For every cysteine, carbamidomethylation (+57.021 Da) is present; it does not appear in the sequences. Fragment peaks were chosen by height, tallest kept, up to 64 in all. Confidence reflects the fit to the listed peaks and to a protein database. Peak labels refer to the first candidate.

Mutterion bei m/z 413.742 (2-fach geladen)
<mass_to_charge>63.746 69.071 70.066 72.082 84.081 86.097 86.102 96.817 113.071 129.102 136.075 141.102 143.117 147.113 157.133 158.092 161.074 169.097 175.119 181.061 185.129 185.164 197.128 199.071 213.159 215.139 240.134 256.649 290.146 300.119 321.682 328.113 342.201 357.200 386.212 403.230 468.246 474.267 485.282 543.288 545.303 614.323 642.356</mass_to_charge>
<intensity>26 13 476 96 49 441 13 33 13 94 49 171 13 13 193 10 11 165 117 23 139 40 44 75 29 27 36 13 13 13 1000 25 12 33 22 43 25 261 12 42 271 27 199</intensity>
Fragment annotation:
70.066	P immonium
86.097	L/I immonium
141.102	int. AP-CO
157.133	a2+
158.092	y1-NH3+
169.097	int. AP
175.119	y1+
185.129	b2+
240.134	int. APA
290.146	y2+
321.682	y6++
357.200	y7++
403.230	y3+
468.246	int. PAALD
474.267	y4+
545.303	y5+
642.356	y6+
Ranking:
#1 IAPAALDR	high
Modified residues: none; Formula: C36H63N11O11; Calculated monoisotopic mass: 825.4709 Da; Explained intensity: 81%; Cleavages seen: 7 of 7; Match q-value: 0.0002; Precursor neutral mass: 825.469 Da; Order not fixed by the main ion series: none

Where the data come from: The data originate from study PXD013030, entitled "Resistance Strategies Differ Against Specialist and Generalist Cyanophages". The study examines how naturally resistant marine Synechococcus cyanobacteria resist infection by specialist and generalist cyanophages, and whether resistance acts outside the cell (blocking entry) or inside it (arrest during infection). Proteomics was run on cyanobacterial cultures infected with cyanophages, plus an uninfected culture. The digestion used trypsin. Run on Q Exactive, fragmented with HCD.